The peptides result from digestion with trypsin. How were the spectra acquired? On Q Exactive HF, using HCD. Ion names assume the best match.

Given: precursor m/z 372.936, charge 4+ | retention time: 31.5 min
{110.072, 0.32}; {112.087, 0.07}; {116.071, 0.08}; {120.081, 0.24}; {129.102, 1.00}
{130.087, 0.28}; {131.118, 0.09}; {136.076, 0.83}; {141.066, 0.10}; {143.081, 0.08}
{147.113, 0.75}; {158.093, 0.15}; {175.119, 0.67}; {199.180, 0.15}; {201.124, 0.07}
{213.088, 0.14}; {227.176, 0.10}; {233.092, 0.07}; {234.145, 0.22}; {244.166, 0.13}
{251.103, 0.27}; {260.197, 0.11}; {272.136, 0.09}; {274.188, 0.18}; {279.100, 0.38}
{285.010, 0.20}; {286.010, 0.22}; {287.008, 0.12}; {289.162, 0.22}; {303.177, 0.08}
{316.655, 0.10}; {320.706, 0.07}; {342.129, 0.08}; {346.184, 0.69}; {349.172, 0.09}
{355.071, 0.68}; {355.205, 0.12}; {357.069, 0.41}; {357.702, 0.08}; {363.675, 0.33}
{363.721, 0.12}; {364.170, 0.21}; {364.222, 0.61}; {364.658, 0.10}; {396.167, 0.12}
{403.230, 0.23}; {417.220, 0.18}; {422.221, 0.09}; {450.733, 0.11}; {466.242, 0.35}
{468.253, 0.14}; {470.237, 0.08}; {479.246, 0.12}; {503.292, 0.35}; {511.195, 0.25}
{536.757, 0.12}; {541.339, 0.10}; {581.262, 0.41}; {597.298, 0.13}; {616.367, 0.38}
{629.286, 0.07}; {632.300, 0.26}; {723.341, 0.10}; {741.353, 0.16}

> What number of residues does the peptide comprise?
14 residues long.

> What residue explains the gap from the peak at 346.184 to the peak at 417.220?
The observed gap, 71.036, agrees with the residue mass of alanine (A), 71.037.

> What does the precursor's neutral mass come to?
M = (m/z − 1.00728) × 4 = 1487.715 Da.

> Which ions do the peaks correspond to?
175.119 (y1+), 289.162 (y2+), 346.184 (y3+), 417.220 (y4+), 468.253 (b4+), 357.702 (b6++), 422.221 (b7++), 450.733 (b8++), 479.246 (b9++), 536.757 (b10++), 158.093 (y1-NH3+), 272.136 (y2-NH3+), 470.237 (b9-H2O++), 110.072 (H immonium), 112.087 (R-NH3 immonium), 120.081 (F immonium)

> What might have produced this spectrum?
1) KTTHFVEGGDAGNR - 99%

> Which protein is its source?
Large ribosomal subunit protein uL30 (RPL7, P18124), residues 223 to 236.